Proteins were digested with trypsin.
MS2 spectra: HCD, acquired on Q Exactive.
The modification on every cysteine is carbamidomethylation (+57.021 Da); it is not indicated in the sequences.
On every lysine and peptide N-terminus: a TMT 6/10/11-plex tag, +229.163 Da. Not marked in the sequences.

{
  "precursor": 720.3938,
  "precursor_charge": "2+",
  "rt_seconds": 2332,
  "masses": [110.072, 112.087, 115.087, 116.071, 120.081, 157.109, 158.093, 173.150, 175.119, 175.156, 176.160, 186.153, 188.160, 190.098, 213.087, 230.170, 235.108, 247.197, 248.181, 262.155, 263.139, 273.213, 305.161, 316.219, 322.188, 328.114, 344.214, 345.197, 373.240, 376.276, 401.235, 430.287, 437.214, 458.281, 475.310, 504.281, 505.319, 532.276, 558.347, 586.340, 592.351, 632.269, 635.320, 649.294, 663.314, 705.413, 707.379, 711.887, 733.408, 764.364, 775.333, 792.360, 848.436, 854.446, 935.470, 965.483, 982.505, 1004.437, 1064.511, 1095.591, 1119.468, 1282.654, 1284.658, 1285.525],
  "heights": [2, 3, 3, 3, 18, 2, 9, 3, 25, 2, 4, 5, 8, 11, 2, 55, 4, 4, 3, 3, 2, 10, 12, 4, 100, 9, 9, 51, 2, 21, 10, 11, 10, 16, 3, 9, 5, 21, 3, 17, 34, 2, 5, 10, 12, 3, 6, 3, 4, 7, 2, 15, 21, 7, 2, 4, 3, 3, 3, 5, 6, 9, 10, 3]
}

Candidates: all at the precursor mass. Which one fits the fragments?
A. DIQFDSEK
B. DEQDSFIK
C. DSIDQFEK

Answer: A (DIQFDSEK). Match counts for b and y ions: 14 for A, 4 for B and 6 for C.

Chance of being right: 0.99
Peak labels: 376.276 y1, 505.319 y2, 592.351 y3, 707.379 y4, 854.446 y5, 982.505 y6, 1095.591 y7, 345.197 b1, 458.281 b2, 586.340 b3, 733.408 b4, 848.436 b5, 935.470 b6, 1064.511 b7, 965.483 y6-NH3, 430.287 a2, 558.347 a3, 705.413 a4, 711.887 precursor-NH3(2+), 120.081 immonium F, 230.170 whole tag
Probably co-isolated: NGMMEPDDFR (2+), giving 175.119 y1, 322.188 y2, 401.235 b2, 437.214 y3, 532.276 b3, 649.294 y5, 663.314 b4, 792.360 b5, 1004.437 b7, 1119.468 b8